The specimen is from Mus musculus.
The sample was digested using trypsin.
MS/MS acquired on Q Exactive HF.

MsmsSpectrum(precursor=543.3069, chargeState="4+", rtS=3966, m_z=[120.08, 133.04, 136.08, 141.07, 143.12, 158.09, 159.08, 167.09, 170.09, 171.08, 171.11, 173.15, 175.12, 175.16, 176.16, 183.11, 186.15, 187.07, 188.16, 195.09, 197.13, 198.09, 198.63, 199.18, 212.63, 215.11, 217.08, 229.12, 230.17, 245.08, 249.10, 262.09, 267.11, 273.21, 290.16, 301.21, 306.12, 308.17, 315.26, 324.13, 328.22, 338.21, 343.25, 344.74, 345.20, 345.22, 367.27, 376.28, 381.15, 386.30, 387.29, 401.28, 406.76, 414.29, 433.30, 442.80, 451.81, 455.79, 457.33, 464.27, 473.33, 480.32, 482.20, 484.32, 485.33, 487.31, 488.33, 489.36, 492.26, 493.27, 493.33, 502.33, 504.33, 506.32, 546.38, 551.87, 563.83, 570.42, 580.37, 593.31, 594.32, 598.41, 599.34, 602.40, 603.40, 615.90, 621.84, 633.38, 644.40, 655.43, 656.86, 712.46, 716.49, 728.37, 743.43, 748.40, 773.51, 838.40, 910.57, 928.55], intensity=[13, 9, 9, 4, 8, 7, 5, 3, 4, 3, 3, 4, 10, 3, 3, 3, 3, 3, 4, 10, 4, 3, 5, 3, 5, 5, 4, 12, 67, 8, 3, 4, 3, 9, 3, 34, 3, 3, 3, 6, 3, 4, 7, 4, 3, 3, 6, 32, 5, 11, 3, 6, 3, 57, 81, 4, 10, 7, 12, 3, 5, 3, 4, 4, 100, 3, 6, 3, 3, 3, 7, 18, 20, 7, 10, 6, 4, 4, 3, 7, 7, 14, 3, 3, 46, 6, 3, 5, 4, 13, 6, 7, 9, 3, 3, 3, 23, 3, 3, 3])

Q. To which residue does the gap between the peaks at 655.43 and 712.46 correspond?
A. Delta = 57.03; match: glycine (G) (residue mass 57.02).

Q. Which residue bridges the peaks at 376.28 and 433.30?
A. Delta = 57.02; match: glycine (G) (residue mass 57.02).

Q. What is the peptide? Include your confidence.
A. {"(tmt)-ALALGGTC(cam)TGEHGIGLGK(tmt)": "99%"}

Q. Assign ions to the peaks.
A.
y1 376.28
y2 433.30
y3 546.38
y4 603.40
y5 716.49
y6 773.51
y7 910.57
y7^2+ 455.79
y10^2+ 599.34
b1 301.21
b2 414.29
b3 485.33
b4 598.41
b5 655.43
b6 712.46
a1 273.21
a2 386.30
a3 457.33
a4 570.42
internal GT-H2O 141.07
internal LG-CO 143.12
internal GT 159.08
internal HG-CO 167.09
internal LG 171.11
internal GE 187.07
internal HG 195.09
internal EH-H2O 249.10
internal TC(cam) 262.09
internal EH 267.11
internal GEH-H2O 306.12
internal HGI 308.17
internal GEH 324.13
internal GEHG 381.15
imm(C(cam)) 133.04
intact tag 230.17

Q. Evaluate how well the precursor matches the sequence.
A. We calculate m/z 543.3068, so the error is +0.1 ppm.